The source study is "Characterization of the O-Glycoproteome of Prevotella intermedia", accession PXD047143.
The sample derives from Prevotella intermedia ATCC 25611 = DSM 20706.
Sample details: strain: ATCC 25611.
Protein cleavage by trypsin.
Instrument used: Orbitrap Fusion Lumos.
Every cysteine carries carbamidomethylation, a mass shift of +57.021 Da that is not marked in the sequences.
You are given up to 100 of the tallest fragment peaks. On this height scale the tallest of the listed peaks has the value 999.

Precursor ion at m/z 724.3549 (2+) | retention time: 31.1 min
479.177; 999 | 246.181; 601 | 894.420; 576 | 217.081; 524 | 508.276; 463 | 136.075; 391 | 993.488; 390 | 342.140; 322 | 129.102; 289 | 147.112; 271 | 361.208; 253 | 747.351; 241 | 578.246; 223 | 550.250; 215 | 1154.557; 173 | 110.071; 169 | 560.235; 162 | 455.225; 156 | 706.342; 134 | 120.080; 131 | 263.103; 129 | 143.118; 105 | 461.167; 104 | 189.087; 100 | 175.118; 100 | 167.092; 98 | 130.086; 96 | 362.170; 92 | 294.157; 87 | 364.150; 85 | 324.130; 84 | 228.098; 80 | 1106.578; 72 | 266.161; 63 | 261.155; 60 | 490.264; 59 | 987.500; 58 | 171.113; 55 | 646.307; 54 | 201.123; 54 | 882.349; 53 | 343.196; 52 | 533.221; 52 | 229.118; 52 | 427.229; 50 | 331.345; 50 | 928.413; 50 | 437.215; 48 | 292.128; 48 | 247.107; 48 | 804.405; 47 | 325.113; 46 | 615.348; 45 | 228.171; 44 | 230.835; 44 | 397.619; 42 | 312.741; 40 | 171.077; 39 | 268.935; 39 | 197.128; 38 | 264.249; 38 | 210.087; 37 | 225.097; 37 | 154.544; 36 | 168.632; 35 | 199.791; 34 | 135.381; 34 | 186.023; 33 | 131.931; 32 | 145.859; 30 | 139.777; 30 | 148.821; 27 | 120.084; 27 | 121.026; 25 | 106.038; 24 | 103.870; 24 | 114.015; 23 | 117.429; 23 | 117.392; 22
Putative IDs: {"[Acetyl]-ANNLVFTYNHGR": "55%"}
Measured neutral mass: 1446.695 Da
Ions assigned: 894.42 y7, 136.08 imm Y, 993.49 y8, 342.14 b3, 747.35 y6, 110.07 imm H, 455.23 b4, 120.08 imm F, 175.12 y1, 324.13 b3-H2O, 228.10 b2, 1106.58 y9, 646.31 y5, 427.23 a4, 437.22 b4-H2O, 325.11 b3-NH3, 210.09 b2-H2O